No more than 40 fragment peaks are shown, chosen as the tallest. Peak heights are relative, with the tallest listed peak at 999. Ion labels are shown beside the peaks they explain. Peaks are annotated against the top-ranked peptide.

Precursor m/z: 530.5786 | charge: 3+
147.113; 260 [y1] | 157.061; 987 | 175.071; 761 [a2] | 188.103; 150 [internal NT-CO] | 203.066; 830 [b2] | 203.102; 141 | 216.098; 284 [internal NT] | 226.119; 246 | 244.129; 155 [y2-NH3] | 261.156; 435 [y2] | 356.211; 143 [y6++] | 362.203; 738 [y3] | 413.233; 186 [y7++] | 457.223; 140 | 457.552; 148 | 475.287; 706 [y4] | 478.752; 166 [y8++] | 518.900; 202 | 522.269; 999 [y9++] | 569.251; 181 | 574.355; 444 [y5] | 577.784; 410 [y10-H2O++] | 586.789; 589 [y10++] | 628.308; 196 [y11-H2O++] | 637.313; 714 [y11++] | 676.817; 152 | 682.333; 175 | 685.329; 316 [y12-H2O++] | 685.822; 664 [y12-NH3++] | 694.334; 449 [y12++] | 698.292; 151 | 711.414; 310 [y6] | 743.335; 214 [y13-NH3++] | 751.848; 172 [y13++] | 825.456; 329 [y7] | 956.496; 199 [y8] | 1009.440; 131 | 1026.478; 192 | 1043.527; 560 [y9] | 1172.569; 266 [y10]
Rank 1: SDNTESMNHVITNK (99%)
Elemental formula: C63H104N20O26S
Error: -0.7 ppm
Intensity explained: 80%
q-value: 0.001
Protein match: Putative transcriptional regulator, AsnC family (NVIE_029540, A0A060HW21)
Observed mass: 1588.714 Da
Stretches of unproven order: none

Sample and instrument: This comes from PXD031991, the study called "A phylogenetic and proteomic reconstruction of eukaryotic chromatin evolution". Comparative proteomics of histones and chromatin proteins across eukaryotes and archaea, to map histone post-translational modifications and reconstruct chromatin evolution. Histones were acid-extracted from diverse species and analysed by LC-MS/MS; this deposit holds a single run from Acanthamoeba castellanii. Nuclei isolation, acid (HCl or H2SO4) histone extraction, TCA precipitation; propionic anhydride derivatization, trypsin digestion, phenyl isocyanate derivatization; EASY-nLC 1000, 50 cm C18, 90 min gradient, Orbitrap Fusion Lumos, positive DDA with CID and HCD. Recorded for this sample: organism: Acanthamoeba castellanii; extract: acid-extracted histones. enzyme=trypsin. Instrument and fragmentation method: Orbitrap Fusion Lumos, HCD.